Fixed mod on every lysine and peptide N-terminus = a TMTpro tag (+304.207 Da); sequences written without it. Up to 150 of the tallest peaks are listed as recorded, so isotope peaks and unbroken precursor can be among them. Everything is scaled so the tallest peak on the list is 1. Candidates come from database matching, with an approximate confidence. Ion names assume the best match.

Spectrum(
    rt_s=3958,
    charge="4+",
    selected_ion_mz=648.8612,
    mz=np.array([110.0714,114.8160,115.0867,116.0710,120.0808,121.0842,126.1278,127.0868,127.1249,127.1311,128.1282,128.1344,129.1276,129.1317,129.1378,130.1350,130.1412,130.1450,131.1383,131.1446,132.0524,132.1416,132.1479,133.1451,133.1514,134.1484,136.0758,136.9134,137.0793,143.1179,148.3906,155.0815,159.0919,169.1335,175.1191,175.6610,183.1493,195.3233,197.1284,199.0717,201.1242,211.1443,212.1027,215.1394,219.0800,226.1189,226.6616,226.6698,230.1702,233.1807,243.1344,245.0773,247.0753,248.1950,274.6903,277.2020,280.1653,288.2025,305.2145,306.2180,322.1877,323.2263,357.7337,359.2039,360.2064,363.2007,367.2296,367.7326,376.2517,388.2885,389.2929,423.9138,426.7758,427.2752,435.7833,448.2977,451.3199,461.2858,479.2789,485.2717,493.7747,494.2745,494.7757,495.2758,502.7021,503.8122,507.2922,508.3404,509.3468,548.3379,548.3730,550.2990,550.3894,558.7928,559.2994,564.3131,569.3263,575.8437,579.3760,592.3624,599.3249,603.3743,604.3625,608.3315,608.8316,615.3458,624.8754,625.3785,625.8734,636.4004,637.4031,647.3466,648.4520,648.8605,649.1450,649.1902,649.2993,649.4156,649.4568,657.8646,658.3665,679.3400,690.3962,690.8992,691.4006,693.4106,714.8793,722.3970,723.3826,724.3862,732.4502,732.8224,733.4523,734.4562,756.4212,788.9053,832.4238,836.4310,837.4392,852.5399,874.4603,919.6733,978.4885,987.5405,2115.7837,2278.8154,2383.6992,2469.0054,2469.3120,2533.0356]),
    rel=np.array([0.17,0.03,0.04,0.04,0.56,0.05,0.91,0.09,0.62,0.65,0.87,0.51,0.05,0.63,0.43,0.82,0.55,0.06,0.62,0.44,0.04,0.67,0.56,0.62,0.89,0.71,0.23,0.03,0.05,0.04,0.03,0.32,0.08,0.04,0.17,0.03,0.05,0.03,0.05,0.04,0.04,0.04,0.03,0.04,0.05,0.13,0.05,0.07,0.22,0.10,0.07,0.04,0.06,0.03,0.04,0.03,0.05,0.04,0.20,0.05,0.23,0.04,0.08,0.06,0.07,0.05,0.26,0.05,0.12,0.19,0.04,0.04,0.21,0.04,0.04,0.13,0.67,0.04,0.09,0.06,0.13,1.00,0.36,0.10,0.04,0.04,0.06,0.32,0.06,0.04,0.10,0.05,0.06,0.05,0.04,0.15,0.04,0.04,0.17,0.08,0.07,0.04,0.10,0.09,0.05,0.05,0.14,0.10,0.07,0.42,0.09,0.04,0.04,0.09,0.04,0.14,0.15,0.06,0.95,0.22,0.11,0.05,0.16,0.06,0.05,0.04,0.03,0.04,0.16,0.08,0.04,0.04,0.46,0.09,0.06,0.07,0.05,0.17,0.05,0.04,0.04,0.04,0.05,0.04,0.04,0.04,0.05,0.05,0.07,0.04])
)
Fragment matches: 126.1278 is reporter ion, 127.1249 is reporter ion, 127.1311 is reporter ion, 128.1282 is reporter ion, 128.1344 is reporter ion, 129.1276 is reporter ion, 129.1317 is reporter ion, 129.1378 is reporter ion, 130.1350 is reporter ion, 130.1412 is reporter ion, 130.1450 is reporter ion, 131.1383 is reporter ion, 131.1446 is reporter ion, 132.1416 is reporter ion, 132.1479 is reporter ion, 133.1451 is reporter ion, 133.1514 is reporter ion, 134.1484 is reporter ion, 226.1189 is int PGA, 305.2145 is whole tag, 306.2180 is whole tag isotope, 367.2296 is y5++, 367.7326 is y5++ isotope, 426.7758 is b2++, 427.2752 is b2++ isotope, 451.3199 is y1, 508.3404 is y2, 509.3468 is y2 isotope, 579.3760 is y3, 636.4004 is y4, 637.4031 is y4 isotope, 648.8605 is precursor++++, 733.4523 is y5, 734.4562 is y5 isotope, 788.9053 is b8++, 852.5399 is b2
Possible peptides:
  KDCEVVM(ox)M(ox)IGLPGAGK, 0.90
Calculated monoisotopic mass: 2591.4307 Da
Precursor error: -5.8 ppm
Cleavages seen: 7 of 15

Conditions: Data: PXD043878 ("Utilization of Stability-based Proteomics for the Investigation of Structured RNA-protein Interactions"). Biological source: Homo sapiens. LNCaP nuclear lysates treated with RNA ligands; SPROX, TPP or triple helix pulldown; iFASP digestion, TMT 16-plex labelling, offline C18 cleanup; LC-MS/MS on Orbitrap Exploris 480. The sample: strain: LNCaP; material: nuclear lysate. The protease used was trypsin. Acquisition: HCD on Orbitrap Exploris 480.